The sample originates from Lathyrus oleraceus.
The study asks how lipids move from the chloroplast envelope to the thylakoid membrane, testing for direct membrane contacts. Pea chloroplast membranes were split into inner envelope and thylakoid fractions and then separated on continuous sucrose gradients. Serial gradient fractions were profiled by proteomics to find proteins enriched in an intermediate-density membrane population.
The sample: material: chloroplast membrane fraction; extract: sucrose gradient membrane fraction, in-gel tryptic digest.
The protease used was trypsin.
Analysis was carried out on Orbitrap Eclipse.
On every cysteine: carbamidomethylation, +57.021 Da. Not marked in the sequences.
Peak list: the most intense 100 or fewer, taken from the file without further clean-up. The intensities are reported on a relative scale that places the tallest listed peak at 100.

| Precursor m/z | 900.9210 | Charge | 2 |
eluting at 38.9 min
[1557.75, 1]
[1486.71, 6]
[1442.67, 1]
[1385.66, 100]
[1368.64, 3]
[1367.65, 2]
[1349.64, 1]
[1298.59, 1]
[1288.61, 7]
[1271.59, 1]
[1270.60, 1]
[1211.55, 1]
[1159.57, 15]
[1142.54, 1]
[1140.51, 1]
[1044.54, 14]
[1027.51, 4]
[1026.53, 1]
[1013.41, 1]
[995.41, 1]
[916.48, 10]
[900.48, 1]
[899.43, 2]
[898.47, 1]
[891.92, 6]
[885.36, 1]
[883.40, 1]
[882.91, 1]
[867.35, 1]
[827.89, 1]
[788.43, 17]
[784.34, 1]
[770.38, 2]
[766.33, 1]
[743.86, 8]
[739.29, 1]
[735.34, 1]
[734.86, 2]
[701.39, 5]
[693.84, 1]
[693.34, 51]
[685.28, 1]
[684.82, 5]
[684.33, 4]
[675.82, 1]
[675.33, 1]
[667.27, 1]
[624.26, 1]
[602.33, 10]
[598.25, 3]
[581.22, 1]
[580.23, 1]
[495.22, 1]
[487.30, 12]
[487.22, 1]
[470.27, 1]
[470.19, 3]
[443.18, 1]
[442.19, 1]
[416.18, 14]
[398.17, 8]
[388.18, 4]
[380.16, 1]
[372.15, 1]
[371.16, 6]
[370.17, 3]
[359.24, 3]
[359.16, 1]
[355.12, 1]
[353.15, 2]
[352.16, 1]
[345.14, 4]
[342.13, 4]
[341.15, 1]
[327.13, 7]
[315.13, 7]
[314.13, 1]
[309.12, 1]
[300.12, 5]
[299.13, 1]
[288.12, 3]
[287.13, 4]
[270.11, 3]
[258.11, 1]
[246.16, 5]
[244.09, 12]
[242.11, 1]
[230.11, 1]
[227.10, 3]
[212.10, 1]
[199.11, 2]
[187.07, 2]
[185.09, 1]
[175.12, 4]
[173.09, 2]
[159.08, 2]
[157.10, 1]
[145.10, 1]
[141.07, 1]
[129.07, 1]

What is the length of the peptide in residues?
17 residues.

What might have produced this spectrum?
  GADATPEDQQSVDQIAR 99%

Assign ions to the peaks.
129.07 (b2); 145.10 (int. AT-CO); 159.08 (int. AD-CO); 173.09 (int. AT); 175.12 (y1); 187.07 (int. AD); 199.11 (int. TP); 227.10 (int. PE); 244.09 (b3); 246.16 (y2); 258.11 (int. ADA); 270.11 (int. DAT-H2O); 287.13 (a4); 288.12 (int. DAT); 315.13 (b4); 342.13 (int. PED); 359.16 (int. ADAT); 359.24 (y3); 372.15 (int. DQQ); 388.18 (a5); 398.17 (b5-H2O); 416.18 (b5); 443.18 (int. TPED); 470.19 (int. PEDQ); 470.27 (y4-NH3); 487.30 (y4); 495.22 (b6-H2O); 598.25 (int. PEDQQ); 602.33 (y5); 624.26 (b7-H2O); 684.33 (y12-H2O++); 684.82 (y12-NH3++); 685.28 (int. PEDQQS); 693.34 (y12++); 693.84 (y12++ iso1); 701.39 (y6); 734.86 (y13-H2O++); 735.34 (y13-NH3++); 739.29 (b8-H2O); 743.86 (y13++); 770.38 (y14-H2O++); 788.43 (y7); 827.89 (y15-H2O++); 867.35 (b9-H2O); 885.36 (b9); 891.92 (prec-H2O++); 898.47 (y8-H2O); 916.48 (y8); 995.41 (b10-H2O); 1013.41 (b10); 1026.53 (y9-H2O); 1027.51 (y9-NH3); 1044.54 (y9); 1142.54 (y10-NH3); 1159.57 (y10); 1270.60 (y11-H2O); 1271.59 (y11-NH3); 1288.61 (y11); 1367.65 (y12-H2O); 1368.64 (y12-NH3); 1385.66 (y12); 1486.71 (y13); 1557.75 (y14)

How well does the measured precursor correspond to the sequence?
The calculated m/z equals 900.9216; accordingly, the error equals -0.6 ppm.

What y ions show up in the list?
y1, y2, y3, y4, y5, y6, y7, y8, y9, y10, y11, y12, y13 and y14.